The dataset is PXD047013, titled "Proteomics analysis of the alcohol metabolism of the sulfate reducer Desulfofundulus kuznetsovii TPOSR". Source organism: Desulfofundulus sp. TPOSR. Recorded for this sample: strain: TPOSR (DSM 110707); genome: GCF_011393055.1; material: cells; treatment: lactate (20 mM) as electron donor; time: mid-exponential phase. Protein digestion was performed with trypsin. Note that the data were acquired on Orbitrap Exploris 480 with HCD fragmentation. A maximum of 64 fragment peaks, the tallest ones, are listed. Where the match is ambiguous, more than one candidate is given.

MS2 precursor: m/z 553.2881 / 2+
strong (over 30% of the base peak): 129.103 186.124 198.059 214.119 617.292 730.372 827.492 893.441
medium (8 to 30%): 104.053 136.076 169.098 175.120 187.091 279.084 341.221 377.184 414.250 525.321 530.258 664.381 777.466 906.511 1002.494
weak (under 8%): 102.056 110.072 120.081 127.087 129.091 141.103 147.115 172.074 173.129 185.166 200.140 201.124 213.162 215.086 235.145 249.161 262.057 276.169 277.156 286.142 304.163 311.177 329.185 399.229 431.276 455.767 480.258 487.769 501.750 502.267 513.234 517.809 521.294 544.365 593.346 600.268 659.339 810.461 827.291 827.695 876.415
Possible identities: {"MM(+15.99)PWLQKR": "very likely", "M(+15.99)MPWLQKR": "long shot"}
Modifications: oxidation on M2
Mass error: +4.0 ppm
Bonds covered: 5 of 7
Protein match: Ketol-acid reductoisomerase (NADP(+)) (ilvC, A0A1M6E5V0)
Residues: 324-331
Observed mass: 1104.562 Da
Order not shown by the fragments: P3-W4, Q6-K7
Marked peaks, taking the likeliest candidate: 104.053: immonium M; 175.120: y1+; 215.086: b2-CH4SO+; 279.084: b2+; 414.250: y6++; 431.276: y3+; 455.767: y7-CH4SO++; 487.769: y7++; 544.365: y4+; 810.461: y6-NH3+; 827.492: y6+